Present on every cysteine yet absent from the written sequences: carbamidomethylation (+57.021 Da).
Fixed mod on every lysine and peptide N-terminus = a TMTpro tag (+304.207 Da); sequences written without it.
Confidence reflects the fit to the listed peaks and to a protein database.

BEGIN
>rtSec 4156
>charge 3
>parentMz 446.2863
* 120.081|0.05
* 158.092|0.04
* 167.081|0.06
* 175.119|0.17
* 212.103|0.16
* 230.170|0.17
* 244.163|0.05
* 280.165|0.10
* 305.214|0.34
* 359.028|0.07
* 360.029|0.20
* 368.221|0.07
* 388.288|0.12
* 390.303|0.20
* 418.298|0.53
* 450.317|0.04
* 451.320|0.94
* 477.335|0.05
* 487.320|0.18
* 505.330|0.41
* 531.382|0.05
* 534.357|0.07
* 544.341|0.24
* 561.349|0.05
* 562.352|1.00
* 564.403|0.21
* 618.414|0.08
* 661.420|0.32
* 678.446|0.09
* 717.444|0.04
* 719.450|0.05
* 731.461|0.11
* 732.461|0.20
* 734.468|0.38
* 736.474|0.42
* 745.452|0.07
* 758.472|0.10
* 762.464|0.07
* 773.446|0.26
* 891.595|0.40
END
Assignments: 451.320 y1 +K, 564.403 y2 +L, 678.446 y3 +N, 418.298 b1 +L, 505.330 b2 +S, 562.352 b3 +G, 773.446 b5 +PN, 661.420 y3-NH3, 758.472 y4-NH3, 487.320 b2-H2O, 544.341 b3-H2O, 390.303 a1, 477.335 a2, 534.357 a3, 745.452 a5, 212.103 int PN, 305.214 intact tag
Peptide call: LSGPNLK
Chance of being right: 0.98
Modifications: only the fixed ones; Monoisotopic mass: 1335.8371 Da; Error: -0.0 ppm; Backbone bonds with an ion: 6 of 6; Species: Mus musculus; Precursor neutral mass: 1335.837 Da

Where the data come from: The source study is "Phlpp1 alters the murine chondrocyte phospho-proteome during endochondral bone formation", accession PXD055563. The biological material was derived from Mus musculus. Proteins were subjected to digestion with trypsin. Recorded on Orbitrap Fusion Lumos.